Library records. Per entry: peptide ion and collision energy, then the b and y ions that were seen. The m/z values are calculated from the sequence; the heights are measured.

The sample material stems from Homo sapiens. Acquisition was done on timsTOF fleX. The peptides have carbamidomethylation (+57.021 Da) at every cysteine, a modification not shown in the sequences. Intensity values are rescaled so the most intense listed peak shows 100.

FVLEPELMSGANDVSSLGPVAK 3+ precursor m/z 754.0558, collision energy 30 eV
- 471.293=65 y5
- 489.271=27 b4
- 543.793=66 y11++
- 584.377=42 y6
- 671.409=100 y7
- 758.441=55 y8
- 828.450=21 b7
- 857.509=55 y9
- 972.536=43 y10
- 1046.523=44 b9

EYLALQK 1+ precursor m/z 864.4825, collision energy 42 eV
- 275.171=76 y2
- 388.255=71 y3
- 406.197=76 b3
- 459.293=43 y4
- 477.234=100 b4
- 572.377=62 y5
- 590.318=75 b5
- 718.377=11 b6
- 735.440=72 y6

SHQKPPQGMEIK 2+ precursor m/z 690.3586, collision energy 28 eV
- 225.098=99 b2
- 353.157=72 b3
- 481.252=100 b4
- 577.301=41 y5
- 899.466=73 y8
- 1027.560=43 y9
- 1120.520=62 b10
- 1155.619=51 y10

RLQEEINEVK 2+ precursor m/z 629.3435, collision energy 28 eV
- 602.351=42 y5
- 656.336=100 b5
- 769.420=70 b6
- 860.436=89 y7
- 883.463=83 b7
- 1012.506=80 b8
- 1101.579=17 y9
- 1111.574=77 b9

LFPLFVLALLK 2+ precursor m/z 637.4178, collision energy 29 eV
- 373.281=87 y3
- 444.318=69 y4
- 656.471=100 y6
- 803.539=27 y7
- 1013.676=55 y9

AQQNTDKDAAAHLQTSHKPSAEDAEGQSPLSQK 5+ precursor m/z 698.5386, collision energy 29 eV
- 330.190=100 y6++
- 362.203=34 y3
- 572.340=49 y5
- 659.372=48 y6
- 787.431=72 y7
- 844.452=33 y8

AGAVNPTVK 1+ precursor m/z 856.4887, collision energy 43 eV
- 299.171=57 b4
- 413.214=59 b5
- 444.282=100 y4
- 510.267=41 b6
- 558.325=46 y5
- 611.315=55 b7
- 710.383=38 b8

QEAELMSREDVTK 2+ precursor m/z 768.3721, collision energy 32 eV
- 329.146=45 b3
- 458.188=96 b4
- 1078.556=75 y9
- 1207.599=58 y10
- 1278.636=100 y11
- 1407.678=17 y12

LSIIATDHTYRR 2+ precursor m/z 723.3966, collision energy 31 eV
- 331.220=64 y2
- 427.292=100 b4
- 714.403=31 b7
- 732.390=77 y5
- 847.417=58 y6
- 948.465=46 y7
- 1271.674=22 b11

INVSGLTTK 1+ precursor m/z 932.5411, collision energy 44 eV
- 228.134=30 b2
- 327.203=56 b3
- 349.208=67 y3
- 462.292=100 y4
- 471.256=49 b5
- 519.314=92 y5
- 606.346=76 y6
- 685.388=66 b7
- 705.414=70 y7
- 786.436=45 b8
- 819.457=61 y8

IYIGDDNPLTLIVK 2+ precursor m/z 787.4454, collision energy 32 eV
- 246.181=17 y2
- 277.155=100 b2
- 359.265=25 y3
- 390.239=32 b3
- 447.260=27 b4
- 472.349=19 y4
- 562.287=23 b5
- 573.397=31 y5
- 677.314=21 b6
- 783.534=37 y7
- 791.357=37 b7
- 897.577=16 y8
- 1001.494=8 b9
- 1012.604=3 y9
- 1102.542=15 b10
- 1127.631=21 y10
- 1184.652=44 y11
- 1297.736=18 y12
- 1328.710=8 b12
- 1427.778=3 b13
- 1460.800=15 y13

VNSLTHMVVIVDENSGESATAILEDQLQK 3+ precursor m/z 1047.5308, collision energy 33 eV
- 388.255=100 y3
- 516.314=35 y4
- 631.341=50 y5
- 652.341=19 b6
- 760.384=48 y6
- 776.395=43 b14++
- 819.911=59 b15++
- 852.426=74 y16++
- 873.468=54 y7
- 981.519=9 b9
- 986.552=61 y8
- 991.978=55 b19++
- 1023.995=55 y19++
- 1042.502=42 b20++
- 1057.589=13 y9
- 1078.020=38 b21++
- 1134.562=60 b22++
- 1158.636=41 y10
- 1191.104=33 b23++
- 1255.626=32 b24++
- 1316.706=47 y12
- 1497.740=22 b28++